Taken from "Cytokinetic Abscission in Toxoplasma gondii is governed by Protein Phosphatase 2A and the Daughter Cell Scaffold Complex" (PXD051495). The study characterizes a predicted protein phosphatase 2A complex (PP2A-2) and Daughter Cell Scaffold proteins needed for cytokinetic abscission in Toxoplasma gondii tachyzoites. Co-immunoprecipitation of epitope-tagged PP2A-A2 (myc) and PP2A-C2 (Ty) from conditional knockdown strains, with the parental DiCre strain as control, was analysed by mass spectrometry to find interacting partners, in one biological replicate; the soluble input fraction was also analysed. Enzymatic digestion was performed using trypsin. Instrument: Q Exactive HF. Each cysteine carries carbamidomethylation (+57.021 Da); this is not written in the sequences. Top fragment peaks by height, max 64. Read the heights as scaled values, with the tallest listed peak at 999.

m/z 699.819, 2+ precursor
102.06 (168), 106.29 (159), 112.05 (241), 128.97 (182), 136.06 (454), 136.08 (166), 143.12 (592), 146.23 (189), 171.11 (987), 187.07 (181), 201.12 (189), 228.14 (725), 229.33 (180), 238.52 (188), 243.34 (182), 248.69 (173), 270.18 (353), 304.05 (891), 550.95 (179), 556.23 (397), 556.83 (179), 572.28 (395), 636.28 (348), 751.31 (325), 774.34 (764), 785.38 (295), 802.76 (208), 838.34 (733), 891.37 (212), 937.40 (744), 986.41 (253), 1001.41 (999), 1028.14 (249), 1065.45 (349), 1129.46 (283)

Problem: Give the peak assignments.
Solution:
m/z 636.28: y5
m/z 751.31: y6
m/z 838.34: y7
m/z 1001.41: y8
m/z 1129.46: y9
m/z 171.11: b2
m/z 270.18: b3
m/z 572.28: y5-CH4SO
m/z 774.34: y7-CH4SO
m/z 937.40: y8-CH4SO
m/z 556.23: y9-H2O²⁺
m/z 143.12: a2
m/z 102.06: imm. E
m/z 136.08: imm. Y

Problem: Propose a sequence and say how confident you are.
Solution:
1. AVVQYSDGEQM(ox)R - 99%

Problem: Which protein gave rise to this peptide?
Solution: S1/P1nuclease (TGME49_240280, A0A125YMH3), residues 186 to 197.

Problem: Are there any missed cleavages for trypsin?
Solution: Zero.

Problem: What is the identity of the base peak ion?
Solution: Peak m/z 1001.41 -> y8: the last 8 residues (YSDGEQMR), charge 1+.